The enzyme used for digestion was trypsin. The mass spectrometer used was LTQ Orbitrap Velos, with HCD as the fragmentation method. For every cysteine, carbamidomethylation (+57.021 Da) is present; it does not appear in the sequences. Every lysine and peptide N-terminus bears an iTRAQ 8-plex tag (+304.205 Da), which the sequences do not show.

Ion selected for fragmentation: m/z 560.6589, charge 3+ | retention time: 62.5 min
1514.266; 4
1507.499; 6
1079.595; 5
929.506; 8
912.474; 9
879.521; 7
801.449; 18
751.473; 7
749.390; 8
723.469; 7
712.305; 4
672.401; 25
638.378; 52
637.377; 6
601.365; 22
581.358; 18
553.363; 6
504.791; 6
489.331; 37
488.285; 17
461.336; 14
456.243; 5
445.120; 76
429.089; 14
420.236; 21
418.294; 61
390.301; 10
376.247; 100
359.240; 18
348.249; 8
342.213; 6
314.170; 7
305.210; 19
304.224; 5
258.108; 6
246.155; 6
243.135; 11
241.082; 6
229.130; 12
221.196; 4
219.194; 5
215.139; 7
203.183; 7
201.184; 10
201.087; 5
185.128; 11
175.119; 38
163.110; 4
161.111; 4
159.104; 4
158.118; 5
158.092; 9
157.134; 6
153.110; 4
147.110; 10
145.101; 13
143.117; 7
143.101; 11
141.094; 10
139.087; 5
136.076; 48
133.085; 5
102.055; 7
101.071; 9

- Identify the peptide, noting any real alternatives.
  LYGLQEALEIAR
Reliability: 99%
Competing matches: none close

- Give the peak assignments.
  175.119: y1, 246.155: y2, 359.240: y3, 488.285: y4, 601.365: y5, 672.401: y6, 801.449: y7, 929.506: y8, 418.294: b1, 581.358: b2, 638.378: b3, 751.473: b4, 879.521: b5, 1079.595: b7, 158.092: y1-NH3, 229.130: y2-NH3, 342.213: y3-NH3, 912.474: y8-NH3, 456.243: y8-H2O++, 390.301: a1, 553.363: a2, 723.469: a4, 157.134: internal AL-CO, 185.128: internal AL, 201.087: internal EA, 215.139: internal LE-CO, 243.135: internal LE, 258.108: internal QE, 314.170: internal EAL, 101.071: imm(Q), 102.055: imm(E), 136.076: imm(Y), 305.210: whole tag

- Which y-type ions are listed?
  y1, y2, y3, y4, y5, y6, y7 and y8.

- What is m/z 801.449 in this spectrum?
  The ion at m/z 801.449 is y7, corresponding to the last 7 residues (EALEIAR), charge 1+.

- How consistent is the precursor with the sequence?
  We calculate m/z 560.6593, so the error is -0.7 ppm.